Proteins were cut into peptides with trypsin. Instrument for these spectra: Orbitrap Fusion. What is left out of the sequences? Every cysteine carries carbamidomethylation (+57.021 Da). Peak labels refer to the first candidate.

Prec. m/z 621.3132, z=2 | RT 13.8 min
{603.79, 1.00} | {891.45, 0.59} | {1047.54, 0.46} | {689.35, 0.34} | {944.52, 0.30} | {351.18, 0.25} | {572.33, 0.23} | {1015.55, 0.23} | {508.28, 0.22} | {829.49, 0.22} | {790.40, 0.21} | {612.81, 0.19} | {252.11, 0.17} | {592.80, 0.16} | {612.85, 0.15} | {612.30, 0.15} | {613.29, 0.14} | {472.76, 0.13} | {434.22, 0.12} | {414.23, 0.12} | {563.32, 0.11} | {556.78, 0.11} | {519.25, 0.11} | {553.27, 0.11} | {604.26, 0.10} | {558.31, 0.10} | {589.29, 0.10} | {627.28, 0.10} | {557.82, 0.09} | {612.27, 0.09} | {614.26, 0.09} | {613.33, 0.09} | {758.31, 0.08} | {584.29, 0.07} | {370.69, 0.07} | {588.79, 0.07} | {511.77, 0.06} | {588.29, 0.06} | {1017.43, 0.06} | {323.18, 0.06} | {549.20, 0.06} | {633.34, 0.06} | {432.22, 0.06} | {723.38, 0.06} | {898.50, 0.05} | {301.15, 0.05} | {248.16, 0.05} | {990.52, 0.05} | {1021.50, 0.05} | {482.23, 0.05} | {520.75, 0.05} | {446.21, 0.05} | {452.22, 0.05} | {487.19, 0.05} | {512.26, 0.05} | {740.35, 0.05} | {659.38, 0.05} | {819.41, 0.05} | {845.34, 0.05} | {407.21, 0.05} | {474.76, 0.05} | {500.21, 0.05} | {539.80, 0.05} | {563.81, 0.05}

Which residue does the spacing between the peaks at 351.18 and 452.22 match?
Delta = 101.04; match: threonine (T) (residue mass 101.05).

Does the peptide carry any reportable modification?
Nope.

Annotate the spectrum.
a4	323.18
b4	351.18
y4	432.22
b5-H2O	434.22
b5	452.22
y5	519.25
b6	553.27
y12-NH3 2+	584.29
y12 2+	592.80
parent-H2O 2+	612.30
y7	689.35
b8	723.38
y8	790.40
y9	891.45
y10	990.52
y11	1047.54

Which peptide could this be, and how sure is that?
GHGVTTGISAADR
Posterior probability: 99%
Alternatives: n/a